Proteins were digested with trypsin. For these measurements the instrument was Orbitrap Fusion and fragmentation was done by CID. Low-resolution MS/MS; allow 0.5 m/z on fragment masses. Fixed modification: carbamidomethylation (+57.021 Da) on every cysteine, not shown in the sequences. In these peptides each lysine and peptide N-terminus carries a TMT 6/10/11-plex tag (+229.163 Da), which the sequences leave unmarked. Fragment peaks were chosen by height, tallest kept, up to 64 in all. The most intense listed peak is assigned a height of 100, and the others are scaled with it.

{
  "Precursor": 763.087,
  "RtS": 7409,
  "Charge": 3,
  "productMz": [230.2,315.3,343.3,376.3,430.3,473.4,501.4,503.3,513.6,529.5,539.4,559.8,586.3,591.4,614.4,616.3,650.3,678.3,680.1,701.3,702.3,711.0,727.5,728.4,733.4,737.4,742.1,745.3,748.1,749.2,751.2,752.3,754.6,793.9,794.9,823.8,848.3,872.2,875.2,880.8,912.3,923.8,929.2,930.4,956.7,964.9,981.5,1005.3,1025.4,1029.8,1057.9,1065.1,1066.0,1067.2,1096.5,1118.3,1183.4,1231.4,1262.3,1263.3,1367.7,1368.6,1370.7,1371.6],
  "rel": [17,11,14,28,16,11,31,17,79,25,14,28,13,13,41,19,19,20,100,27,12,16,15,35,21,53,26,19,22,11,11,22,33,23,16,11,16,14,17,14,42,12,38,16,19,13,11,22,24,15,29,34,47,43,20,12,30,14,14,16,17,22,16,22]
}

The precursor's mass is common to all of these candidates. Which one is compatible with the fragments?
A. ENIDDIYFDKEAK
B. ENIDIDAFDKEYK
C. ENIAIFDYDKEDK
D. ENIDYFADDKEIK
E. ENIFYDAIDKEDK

B, peptide ENIDIDAFDKEYK. b and y ions matched in the spectrum: 9 for A, 15 for B, 6 for C, 7 for D and 6 for E.

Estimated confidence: 99%
Peak labels: 376.3 = y1; 513.6 = y4^2; 539.4 = y2; 586.3 = b3; 650.3 = y3-18; 680.1 = y7^2; 701.3 = b4; 702.3 = b4 isotope; 728.4 = y8-18^2; 737.4 = y8^2; 793.9 = y9^2; 875.2 = b11^2; 929.2 = b6; 930.4 = b6 isotope; 956.7 = b12^2 or y12-17^2; 964.9 = y12^2; 1025.4 = y4